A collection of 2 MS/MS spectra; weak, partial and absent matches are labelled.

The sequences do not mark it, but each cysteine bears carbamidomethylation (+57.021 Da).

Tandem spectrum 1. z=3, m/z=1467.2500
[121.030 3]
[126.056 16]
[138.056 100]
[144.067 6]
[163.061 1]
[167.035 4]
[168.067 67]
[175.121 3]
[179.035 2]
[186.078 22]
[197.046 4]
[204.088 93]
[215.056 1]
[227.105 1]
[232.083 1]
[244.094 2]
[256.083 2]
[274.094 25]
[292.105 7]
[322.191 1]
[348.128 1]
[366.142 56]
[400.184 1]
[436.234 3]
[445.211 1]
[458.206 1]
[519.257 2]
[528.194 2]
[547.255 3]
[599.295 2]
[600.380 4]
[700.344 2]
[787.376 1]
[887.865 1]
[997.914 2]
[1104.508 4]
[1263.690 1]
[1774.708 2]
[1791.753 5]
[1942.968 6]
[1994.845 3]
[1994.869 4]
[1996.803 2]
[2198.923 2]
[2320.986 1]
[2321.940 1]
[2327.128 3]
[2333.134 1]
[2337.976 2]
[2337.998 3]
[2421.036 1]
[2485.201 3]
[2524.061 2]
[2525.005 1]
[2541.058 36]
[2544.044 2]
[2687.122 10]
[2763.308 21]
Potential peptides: {"DAGVGFPEYQEEDN(HexNAc4Hex5Fuc1NeuAc1)STYNFR via the M+2 peak": "fairly confident"}
Matched peaks: 175.121 (y1 +R) | 322.191 (y2 +F) | 436.234 (y3 +N) | 599.295 (y4 +Y) | 700.344 (y5 +T) | 787.376 (y6 +S) | 1791.753 (y14) | 244.094 (b3 +DAG) | 400.184 (b5 +VG) | 547.255 (b6 +F) | 887.865 (y14-NH3++) | 519.257 (a6) | 138.056 (oxonium HexNAc fragment) | 144.067 (oxonium HexNAc fragment) | 168.067 (oxonium HexNAc-2H2O) | 186.078 (oxonium HexNAc-H2O) | 204.088 (oxonium HexNAc) | 274.094 (oxonium NeuAc-H2O) | 292.105 (oxonium NeuAc) | 366.142 (oxonium HexHexNAc) | 528.194 (oxonium Hex2HexNAc) | 2337.998 (Y0) | 2541.058 (Y1) | 2687.122 (Y1+Fuc) | 227.105 (int PE)

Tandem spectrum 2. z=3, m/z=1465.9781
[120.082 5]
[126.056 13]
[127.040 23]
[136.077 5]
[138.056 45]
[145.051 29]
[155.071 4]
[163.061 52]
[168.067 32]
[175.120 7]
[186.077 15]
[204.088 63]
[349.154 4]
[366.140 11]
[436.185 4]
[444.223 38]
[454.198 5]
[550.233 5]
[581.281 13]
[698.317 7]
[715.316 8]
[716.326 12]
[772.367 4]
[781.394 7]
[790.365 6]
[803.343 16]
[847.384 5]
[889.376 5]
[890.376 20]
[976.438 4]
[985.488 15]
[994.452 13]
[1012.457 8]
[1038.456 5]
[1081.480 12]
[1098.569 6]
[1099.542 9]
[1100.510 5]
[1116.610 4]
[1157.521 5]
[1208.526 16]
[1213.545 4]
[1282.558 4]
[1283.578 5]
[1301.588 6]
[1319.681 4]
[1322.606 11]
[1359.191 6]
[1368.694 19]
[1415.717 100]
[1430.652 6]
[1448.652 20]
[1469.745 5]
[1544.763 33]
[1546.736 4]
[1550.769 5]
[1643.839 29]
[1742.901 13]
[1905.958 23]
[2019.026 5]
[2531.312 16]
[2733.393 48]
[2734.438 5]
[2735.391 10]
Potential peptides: unidentified

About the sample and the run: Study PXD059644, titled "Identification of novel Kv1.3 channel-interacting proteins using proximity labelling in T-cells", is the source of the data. organism=Homo sapiens. Proximity-labelling proteomics to find proteins interacting with the Kv1.3 potassium channel in Jurkat T cells. TurboID was fused to the N or C terminus of Kv1.3, or to a C-terminal fusion lacking the PDZ-binding motif, and stably expressed. Biotinylated proteins (streptavidin pull-down) and whole-cell proteomes were compared with untransduced control cells (n=3 per group). Sample conditions: strain: Jurkat clone E6-1; material: cells; medium: RPMI-1640 with 10% FBS. Peptides were generated by digestion with trypsin. Measured on Q Exactive. Fragments with a clear isotope pattern were recalculated as singly charged ions.